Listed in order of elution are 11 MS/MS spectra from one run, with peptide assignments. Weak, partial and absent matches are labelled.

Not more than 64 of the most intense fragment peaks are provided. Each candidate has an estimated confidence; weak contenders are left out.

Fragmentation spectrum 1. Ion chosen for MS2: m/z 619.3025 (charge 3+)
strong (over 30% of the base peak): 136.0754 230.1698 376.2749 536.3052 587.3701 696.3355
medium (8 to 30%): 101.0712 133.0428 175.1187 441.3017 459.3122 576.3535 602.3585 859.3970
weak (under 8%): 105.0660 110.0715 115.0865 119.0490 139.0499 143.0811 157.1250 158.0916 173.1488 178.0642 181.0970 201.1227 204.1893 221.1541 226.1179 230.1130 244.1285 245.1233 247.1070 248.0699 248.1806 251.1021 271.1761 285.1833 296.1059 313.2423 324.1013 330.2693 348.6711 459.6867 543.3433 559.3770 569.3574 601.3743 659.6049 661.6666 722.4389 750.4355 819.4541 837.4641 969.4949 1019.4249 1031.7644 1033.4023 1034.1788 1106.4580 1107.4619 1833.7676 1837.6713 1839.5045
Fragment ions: [(376.2749, "y1"), (536.3052, "y2"), (696.3355, "y3"), (348.6711, "y3++"), (859.3970, "y4"), (1019.4249, "y5"), (1106.4580, "y6"), (459.3122, "b2"), (587.3701, "b3"), (750.4355, "b4"), (837.4641, "b5"), (441.3017, "b2-H2O"), (221.1541, "b2-H2O++"), (569.3574, "b3-H2O"), (285.1833, "b3-H2O++"), (819.4541, "b5-H2O"), (330.2693, "a1"), (559.3770, "a3"), (722.4389, "a4"), (230.1130, "internal TQ"), (248.0699, "internal SC[+57.0215]"), (251.1021, "internal YS"), (296.1059, "internal C[+57.0215]Y-CO"), (324.1013, "internal C[+57.0215]Y"), (101.0712, "imm(Q)"), (133.0428, "imm(C(cam))"), (136.0754, "imm(Y)"), (230.1698, "cleaved tag"), (1107.4619, "y6 13C")]
Sequences that fit:
1. K[+229.1629]TQYSC[+57.0215]YC[+57.0215]C[+57.0215]K[+229.1629] [0.98]
Molecular formula: C73[13C]8H128N18[15N]2O23S3 | From protein: Testin (Tes, P47226)

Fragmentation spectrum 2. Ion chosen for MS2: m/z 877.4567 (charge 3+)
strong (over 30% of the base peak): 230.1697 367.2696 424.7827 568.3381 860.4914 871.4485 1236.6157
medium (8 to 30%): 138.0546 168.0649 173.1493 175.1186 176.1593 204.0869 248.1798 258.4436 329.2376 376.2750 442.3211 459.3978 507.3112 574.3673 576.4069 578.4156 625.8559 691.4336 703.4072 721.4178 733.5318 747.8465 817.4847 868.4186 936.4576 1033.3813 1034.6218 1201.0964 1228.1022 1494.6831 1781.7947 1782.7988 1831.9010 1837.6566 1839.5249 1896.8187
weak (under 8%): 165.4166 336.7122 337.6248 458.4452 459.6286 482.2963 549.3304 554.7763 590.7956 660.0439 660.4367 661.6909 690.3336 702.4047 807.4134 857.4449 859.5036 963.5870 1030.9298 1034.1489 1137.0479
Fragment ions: [(376.2750, "y1"), (733.5318, "y2"), (367.2696, "y2++"), (424.7827, "y3++"), (963.5870, "y4"), (482.2963, "y4++"), (1034.6218, "y5"), (568.3381, "y6++"), (625.8559, "y7++"), (549.3304, "b2"), (807.4134, "b4"), (936.4576, "b5"), (554.7763, "b7++"), (690.3336, "b10++"), (1494.6831, "b11"), (747.8465, "b11++"), (1781.7947, "b14"), (1896.8187, "b15"), (871.4485, "parent-NH3+++"), (230.1697, "cleaved tag"), (1782.7988, "b14 13C")]
Sequences that fit:
1. [+229.1629]-YREEEATAAEDTADDK[+229.1629]K[+229.1629] picked at isotope +1 [0.99]
Molecular formula: C103[13C]12H184N25[15N]3O41 | From protein: Beta-catenin-like protein 1 (Ctnnbl1, Q9CWL8)

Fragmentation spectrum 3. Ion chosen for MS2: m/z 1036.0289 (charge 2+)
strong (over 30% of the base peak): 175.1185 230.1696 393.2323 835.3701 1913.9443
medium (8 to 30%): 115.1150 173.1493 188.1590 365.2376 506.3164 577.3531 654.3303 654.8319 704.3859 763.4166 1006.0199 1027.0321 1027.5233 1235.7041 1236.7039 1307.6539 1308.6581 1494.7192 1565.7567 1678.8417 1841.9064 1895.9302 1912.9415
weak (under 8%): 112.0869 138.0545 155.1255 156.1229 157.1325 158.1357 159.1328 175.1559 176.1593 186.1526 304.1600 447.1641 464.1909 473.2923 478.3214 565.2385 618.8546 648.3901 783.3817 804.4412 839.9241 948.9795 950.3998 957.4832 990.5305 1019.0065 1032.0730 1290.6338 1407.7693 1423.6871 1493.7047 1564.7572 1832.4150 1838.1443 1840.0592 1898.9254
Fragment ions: no ion series assigned
Sequences that fit: no confident match

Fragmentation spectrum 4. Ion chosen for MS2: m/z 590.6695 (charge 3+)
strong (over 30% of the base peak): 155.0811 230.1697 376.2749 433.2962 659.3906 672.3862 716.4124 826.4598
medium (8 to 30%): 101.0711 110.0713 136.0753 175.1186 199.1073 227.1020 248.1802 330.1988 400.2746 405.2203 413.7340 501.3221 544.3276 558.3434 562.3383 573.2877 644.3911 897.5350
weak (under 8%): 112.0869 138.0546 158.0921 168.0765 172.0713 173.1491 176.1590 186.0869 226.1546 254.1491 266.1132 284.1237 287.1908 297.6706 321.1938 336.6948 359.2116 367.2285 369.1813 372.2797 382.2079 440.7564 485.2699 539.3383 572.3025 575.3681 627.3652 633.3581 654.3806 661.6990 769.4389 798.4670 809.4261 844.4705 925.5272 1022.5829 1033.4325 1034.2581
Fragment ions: [(376.2749, "y1"), (433.2962, "y2"), (562.3383, "y3"), (659.3906, "y4"), (330.1988, "y4++"), (716.4124, "y5"), (844.4705, "y6"), (287.1908, "b1"), (400.2746, "b2"), (501.3221, "b3"), (558.3434, "b4"), (672.3862, "b5"), (769.4389, "b6"), (826.4598, "b7"), (925.5272, "b8"), (544.3276, "y3-H2O"), (321.1938, "y4-H2O++"), (413.7340, "y6-H2O++"), (654.3806, "b5-H2O"), (809.4261, "b7-NH3"), (372.2797, "a2"), (644.3911, "a5"), (798.4670, "a7"), (897.5350, "a8"), (155.0811, "internal PG"), (158.0921, "internal QG-CO"), (172.0713, "internal GN"), (186.0869, "internal QG"), (199.1073, "internal PE-CO"), (227.1020, "internal PE"), (254.1491, "internal PGV"), (266.1132, "internal GPE-H2O"), (284.1237, "internal GPE"), (382.2079, "internal PGVQ"), (101.0711, "imm(Q)"), (230.1697, "cleaved tag")]
Sequences that fit:
1. [+229.1629]-GLTGNPGVQGPEGK[+229.1629] picked at isotope +1 [0.99]
Molecular formula: C71[13C]8H131N19[15N]2O24 | From protein: Collagen alpha-2(V) chain (Col5a2, Q3U962)

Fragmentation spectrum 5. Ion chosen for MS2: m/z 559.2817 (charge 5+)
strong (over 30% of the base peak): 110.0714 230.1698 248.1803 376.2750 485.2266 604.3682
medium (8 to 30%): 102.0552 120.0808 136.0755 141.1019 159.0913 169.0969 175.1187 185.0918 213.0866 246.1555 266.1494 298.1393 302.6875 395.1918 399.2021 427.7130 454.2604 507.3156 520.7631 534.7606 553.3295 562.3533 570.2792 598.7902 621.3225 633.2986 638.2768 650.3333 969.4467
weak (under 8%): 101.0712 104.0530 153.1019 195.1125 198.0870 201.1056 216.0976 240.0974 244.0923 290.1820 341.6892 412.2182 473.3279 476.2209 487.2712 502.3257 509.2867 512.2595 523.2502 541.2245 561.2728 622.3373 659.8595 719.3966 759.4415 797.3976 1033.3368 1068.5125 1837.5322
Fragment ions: [(376.2750, "y1"), (507.3156, "y2"), (604.3682, "y3"), (302.6875, "y3++"), (719.3966, "y4"), (621.3225, "y9++"), (454.2604, "b2"), (553.3295, "b3"), (341.6892, "b4++"), (797.3976, "b5"), (399.2021, "b5++"), (427.7130, "b6++"), (969.4467, "b7"), (485.2266, "b7++"), (1068.5125, "b8"), (534.7606, "b8++"), (570.2792, "b9++"), (598.7902, "b10++"), (476.2209, "b7-H2O++"), (561.2728, "b9-H2O++"), (633.2986, "b11-H2O++"), (141.1019, "internal PA-CO"), (169.0969, "internal PA"), (185.0918, "internal SP"), (195.1125, "internal PP"), (198.0870, "internal AGS-H2O"), (213.0866, "internal DP"), (216.0976, "internal AGS"), (244.0923, "internal QD"), (266.1494, "internal PPA"), (298.1393, "internal PAE"), (395.1918, "internal PPAE"), (523.2502, "internal PPAEQ"), (541.2245, "internal PAEQD"), (638.2768, "internal PPAEQD"), (101.0712, "imm(Q)"), (102.0552, "imm(E)"), (104.0530, "imm(M)"), (110.0714, "imm(H)"), (230.1698, "cleaved tag")]
Sequences that fit:
1. [+229.1629]-SHVEDGDVAGSPAVPPAEQDPMK[+229.1629] picked at isotope +1 [0.95]
Molecular formula: C114[13C]8H193N29[15N]2O41S | From protein: Ribosome-binding protein 1 (Rrbp1, Q99PL5)

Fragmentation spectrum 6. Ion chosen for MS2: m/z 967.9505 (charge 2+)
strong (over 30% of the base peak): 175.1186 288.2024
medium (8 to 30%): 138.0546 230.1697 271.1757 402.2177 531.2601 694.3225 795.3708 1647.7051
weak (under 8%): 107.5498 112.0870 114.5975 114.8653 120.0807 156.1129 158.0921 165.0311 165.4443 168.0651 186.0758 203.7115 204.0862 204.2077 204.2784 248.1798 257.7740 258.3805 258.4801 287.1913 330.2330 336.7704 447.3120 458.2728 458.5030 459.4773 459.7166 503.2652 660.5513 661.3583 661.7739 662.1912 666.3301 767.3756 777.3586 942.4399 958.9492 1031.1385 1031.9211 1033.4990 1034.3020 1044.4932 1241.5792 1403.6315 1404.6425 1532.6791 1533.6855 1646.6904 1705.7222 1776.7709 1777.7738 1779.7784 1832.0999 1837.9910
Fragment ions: [(175.1186, "y1"), (288.2024, "y2"), (1403.6315, "y12"), (1532.6791, "y13"), (1647.7051, "y14"), (287.1913, "b1"), (402.2177, "b2"), (531.2601, "b3"), (694.3225, "b4"), (795.3708, "b5"), (942.4399, "b6"), (1646.6904, "b13"), (158.0921, "y1-NH3"), (271.1757, "y2-NH3"), (777.3586, "b5-H2O"), (503.2652, "a3"), (666.3301, "a4"), (767.3756, "a5"), (112.0870, "imm(R-NH3)"), (120.0807, "imm(F)"), (230.1697, "cleaved tag"), (1404.6425, "y12 13C"), (1533.6855, "y13 13C")]
Sequences that fit:
1. [+229.1629]-GDEYTFTSSNAEDIR picked at isotope +1 [0.98]
Molecular formula: C79[13C]4H125N20[15N]O32 | From protein: Unconventional myosin-VIIa (Myo7a, P97479)

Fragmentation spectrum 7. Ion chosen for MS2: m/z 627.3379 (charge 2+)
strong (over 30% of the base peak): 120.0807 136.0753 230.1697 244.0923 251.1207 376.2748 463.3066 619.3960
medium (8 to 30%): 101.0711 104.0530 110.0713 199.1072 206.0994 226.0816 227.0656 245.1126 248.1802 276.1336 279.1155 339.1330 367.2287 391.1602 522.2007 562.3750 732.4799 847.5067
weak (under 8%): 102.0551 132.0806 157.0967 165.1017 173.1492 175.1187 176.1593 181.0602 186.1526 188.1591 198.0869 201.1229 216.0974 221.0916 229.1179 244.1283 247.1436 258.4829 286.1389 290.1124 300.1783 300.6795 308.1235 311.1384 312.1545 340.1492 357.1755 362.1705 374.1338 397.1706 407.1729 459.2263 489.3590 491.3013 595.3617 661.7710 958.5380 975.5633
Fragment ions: [(376.2748, "y1"), (463.3066, "y2"), (562.3750, "y3"), (619.3960, "y4"), (732.4799, "y5"), (847.5067, "y6"), (975.5633, "y7"), (279.1155, "b2"), (407.1729, "b3"), (522.2007, "b4"), (958.5380, "y7-NH3"), (251.1207, "a2"), (157.0967, "internal GV"), (201.1229, "internal DI-CO"), (216.0974, "internal QD-CO"), (229.1179, "internal DI"), (244.0923, "internal QD"), (244.1283, "internal GVS"), (276.1336, "internal FQ"), (286.1389, "internal DIG"), (357.1755, "internal QDI"), (391.1602, "internal FQD"), (101.0711, "imm(Q)"), (104.0530, "imm(M)"), (120.0807, "imm(F)"), (230.1697, "cleaved tag")]
Sequences that fit:
1. MFQDIGVSK[+229.1629] [0.99]
Molecular formula: C53[13C]4H93N12[15N]O16S | From protein: Cullin-1 (Cul1, Q9WTX6)

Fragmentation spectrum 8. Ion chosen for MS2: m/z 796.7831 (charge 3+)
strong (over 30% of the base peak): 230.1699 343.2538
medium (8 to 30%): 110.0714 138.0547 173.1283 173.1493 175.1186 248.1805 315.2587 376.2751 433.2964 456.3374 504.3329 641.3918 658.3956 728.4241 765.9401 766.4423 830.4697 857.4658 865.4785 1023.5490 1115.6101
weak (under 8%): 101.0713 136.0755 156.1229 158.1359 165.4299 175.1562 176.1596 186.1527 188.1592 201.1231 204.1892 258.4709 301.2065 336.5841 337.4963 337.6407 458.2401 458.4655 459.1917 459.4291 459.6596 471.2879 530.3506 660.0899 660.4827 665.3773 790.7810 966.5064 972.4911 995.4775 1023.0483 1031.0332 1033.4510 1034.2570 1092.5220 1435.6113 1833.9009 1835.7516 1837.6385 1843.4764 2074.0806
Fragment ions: [(376.2751, "y1"), (433.2964, "y2"), (504.3329, "y3"), (641.3918, "y4"), (728.4241, "y5"), (857.4658, "y6"), (972.4911, "y7"), (665.3773, "y8++"), (865.4785, "y12++"), (966.5064, "y14++"), (1023.0483, "y15++"), (343.2538, "b1"), (456.3374, "b2"), (658.3956, "b4"), (765.9401, "b10++"), (315.2587, "a1"), (790.7810, "parent-NH3+++"), (110.0714, "imm(H)"), (230.1699, "cleaved tag"), (766.4423, "b10++ 13C"), (1023.5490, "y15++ 13C")]
Sequences that fit:
1. [+229.1629]-LLSDATVEK[+229.1629]DESHAGK[+229.1629] picked at isotope +1 [0.99]
Molecular formula: C95[13C]12H178N23[15N]3O34 | From protein: Protein FAM50A (Fam50a, Q9WV03)

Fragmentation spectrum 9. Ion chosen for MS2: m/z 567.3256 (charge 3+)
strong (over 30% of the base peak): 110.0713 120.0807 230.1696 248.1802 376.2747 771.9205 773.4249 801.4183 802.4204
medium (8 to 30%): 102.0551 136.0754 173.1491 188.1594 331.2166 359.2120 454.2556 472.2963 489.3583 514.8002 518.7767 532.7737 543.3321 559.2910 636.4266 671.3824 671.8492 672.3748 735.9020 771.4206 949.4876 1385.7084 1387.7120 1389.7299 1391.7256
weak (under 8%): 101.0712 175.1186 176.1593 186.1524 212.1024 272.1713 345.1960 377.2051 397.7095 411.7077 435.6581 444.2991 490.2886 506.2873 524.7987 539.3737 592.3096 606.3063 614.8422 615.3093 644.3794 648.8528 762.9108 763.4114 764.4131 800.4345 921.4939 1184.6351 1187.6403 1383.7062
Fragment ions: [(376.2747, "y1"), (489.3583, "y2"), (636.4266, "y3"), (514.8002, "y6++"), (614.8422, "y8++"), (671.3824, "y9++"), (359.2120, "b1"), (472.2963, "b2"), (543.3321, "b3"), (672.3748, "b4"), (800.4345, "b5"), (506.2873, "y6-NH3++"), (331.2166, "a1"), (444.2991, "a2"), (644.3794, "a4"), (101.0712, "imm(Q)"), (102.0551, "imm(E)"), (120.0807, "imm(F)"), (230.1696, "cleaved tag")]
Sequences that fit:
1. [+229.1629]-ELAEQLEFIK[+229.1629], carrying a sodium ion in place of a proton (+21.982 Da) at an undetermined site [0.90]
From protein: Laminin subunit beta-1 (Lamb1, P02469)

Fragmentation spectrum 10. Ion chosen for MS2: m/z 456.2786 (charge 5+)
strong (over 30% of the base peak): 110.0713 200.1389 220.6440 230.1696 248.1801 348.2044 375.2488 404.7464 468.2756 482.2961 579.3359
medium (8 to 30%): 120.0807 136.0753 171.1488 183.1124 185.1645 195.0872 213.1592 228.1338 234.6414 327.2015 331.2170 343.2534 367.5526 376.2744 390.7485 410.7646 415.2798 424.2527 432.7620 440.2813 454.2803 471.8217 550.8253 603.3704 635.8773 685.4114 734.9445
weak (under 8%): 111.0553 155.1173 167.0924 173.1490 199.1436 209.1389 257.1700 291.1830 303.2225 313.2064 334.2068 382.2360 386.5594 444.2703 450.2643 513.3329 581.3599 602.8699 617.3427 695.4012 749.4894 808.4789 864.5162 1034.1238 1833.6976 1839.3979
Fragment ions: [(376.2744, "y1"), (513.3329, "y2"), (257.1700, "y2++"), (410.7646, "y5++"), (454.2803, "y6++"), (343.2534, "b1"), (415.2798, "b3++"), (471.8217, "b4++"), (602.8699, "b6++"), (348.2044, "internal PLH"), (110.0713, "imm(H)"), (120.0807, "imm(F)"), (136.0753, "imm(Y)"), (230.1696, "cleaved tag"), (603.3704, "b6++ 13C")]
Sequences that fit:
1. [+229.1629]-LK[+229.1629]ELFDYSPPLHK[+229.1629] picked at isotope +3 [0.80]

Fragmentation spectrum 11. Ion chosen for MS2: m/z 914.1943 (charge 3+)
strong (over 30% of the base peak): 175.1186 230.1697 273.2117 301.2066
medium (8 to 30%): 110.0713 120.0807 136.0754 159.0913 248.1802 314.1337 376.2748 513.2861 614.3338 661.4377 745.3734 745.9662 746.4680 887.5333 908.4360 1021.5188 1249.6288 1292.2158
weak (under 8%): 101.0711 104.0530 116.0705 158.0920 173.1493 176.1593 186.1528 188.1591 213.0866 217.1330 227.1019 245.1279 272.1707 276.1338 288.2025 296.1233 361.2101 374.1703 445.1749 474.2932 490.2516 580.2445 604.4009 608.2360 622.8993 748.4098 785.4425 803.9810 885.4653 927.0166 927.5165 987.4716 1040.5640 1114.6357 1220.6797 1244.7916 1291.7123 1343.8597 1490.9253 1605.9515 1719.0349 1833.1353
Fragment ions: [(175.1186, "y1"), (288.2025, "y2"), (661.4377, "y5"), (887.5333, "y7"), (1244.7916, "y8"), (622.8993, "y8++"), (1343.8597, "y9"), (1490.9253, "y10"), (745.9662, "y10++"), (1605.9515, "y11"), (1719.0349, "y12"), (301.2066, "b1"), (513.2861, "b3"), (614.3338, "b4"), (745.3734, "b5"), (908.4360, "b6"), (1021.5188, "b7"), (1249.6288, "b9"), (927.0166, "b12++"), (158.0920, "y1-NH3"), (273.2117, "a1"), (213.0866, "internal PD"), (227.1019, "internal PE"), (296.1233, "internal PDT-H2O"), (314.1337, "internal PDT"), (374.1703, "internal PEF"), (445.1749, "internal PDTM"), (604.4009, "internal FVK[+229.1629]"), (608.2360, "internal PDTMY"), (104.0530, "imm(M)"), (120.0807, "imm(F)"), (136.0754, "imm(Y)"), (230.1697, "cleaved tag"), (746.4680, "y10++ 13C"), (927.5165, "b12++ 13C")]
Sequences that fit:
1. [+229.1629]-APDTMYLLDFVK[+229.1629]PEFLLLR picked at isotope +1 [0.99]
Molecular formula: C125[13C]8H209N25[15N]2O32S | From protein: Anaphase-promoting complex subunit 1 (Anapc1, P53995)

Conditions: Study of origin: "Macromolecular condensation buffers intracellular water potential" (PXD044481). The sample derives from Mus musculus. The sample: material: primary lung fibroblasts; tmt channels: control, hypoosmotic, hyperosmotic, low temperature, high temperature (duplicates) mixed in one run. Protein cleavage by trypsin. Fragmentation: HCD; instrument: Q Exactive.